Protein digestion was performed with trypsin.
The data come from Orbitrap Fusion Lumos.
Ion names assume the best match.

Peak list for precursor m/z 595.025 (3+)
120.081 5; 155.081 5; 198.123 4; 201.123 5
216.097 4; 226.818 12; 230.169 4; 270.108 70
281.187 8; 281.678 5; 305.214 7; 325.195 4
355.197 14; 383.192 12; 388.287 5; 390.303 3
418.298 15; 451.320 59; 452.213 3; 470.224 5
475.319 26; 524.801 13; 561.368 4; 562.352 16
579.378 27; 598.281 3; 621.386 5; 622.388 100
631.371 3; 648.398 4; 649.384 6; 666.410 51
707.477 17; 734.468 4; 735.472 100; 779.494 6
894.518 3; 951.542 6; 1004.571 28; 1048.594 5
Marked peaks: 451.320 [y1] | 579.378 [y2] | 666.410 [y3] | 779.494 [y4] | 894.518 [y5] | 951.542 [y6] | 1048.594 [y7] | 524.801 [y7++] | 418.298 [b1] | 475.319 [b2] | 622.388 [b3] | 735.472 [b4] | 1004.571 [b7] | 561.368 [y2-H2O] | 562.352 [y2-NH3] | 281.678 [y2-NH3++] | 648.398 [y3-H2O] | 649.384 [y3-NH3] | 325.195 [y3-NH3++] | 390.303 [a1] | 707.477 [a4] | 155.081 [int(PG)] | 201.123 [int(LS)] | 216.097 [int(SQ)] | 270.108 [int(PGD)] | 383.192 [int(LPGD)] | 470.224 [int(PGDLS)] | 598.281 [int(PGDLSQ)] | 120.081 [F immonium] | 305.214 [tag ion]
What it could be: {"(tmtpro)-LGFLPGDLSQK(tmtpro)": "almost certain, 99%"}
Chemical formula: C70[13C]14H137N15[15N]4O22; Calculated monoisotopic mass: 1782.0537 Da; Backbone bonds with an ion: 10 of 10; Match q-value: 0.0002; Measured neutral mass: 1782.053 Da; Stretches of unproven order: none